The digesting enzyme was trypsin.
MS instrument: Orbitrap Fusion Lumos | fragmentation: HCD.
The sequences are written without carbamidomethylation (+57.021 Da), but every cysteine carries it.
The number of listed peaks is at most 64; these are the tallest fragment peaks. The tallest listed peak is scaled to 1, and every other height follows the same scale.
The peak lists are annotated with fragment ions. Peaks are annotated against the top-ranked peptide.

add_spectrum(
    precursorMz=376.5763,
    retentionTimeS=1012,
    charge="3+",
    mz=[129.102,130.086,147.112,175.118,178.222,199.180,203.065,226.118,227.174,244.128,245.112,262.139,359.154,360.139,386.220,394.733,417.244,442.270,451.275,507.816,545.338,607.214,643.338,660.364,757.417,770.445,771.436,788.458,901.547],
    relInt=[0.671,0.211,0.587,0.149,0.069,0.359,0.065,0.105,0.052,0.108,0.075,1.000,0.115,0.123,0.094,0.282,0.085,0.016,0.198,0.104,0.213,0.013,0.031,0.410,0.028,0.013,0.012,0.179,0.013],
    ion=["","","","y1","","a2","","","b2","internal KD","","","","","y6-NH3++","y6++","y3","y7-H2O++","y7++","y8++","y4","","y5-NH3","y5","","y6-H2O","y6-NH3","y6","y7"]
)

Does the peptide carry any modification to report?
Modifications to report: none.

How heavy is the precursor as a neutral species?
The neutral mass is 1126.707 Da, from (m/z − 1.00728) × 3.

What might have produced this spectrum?
1) LLIKDKIER [very high, 99%]

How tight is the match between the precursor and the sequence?
We calculate m/z 376.5764, so the error is -0.3 ppm.

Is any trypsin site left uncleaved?
Uncut after K4 and K6; total 2.

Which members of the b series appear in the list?
b2.

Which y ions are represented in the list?
y1, y3, y4, y5, y6, y7 and y8.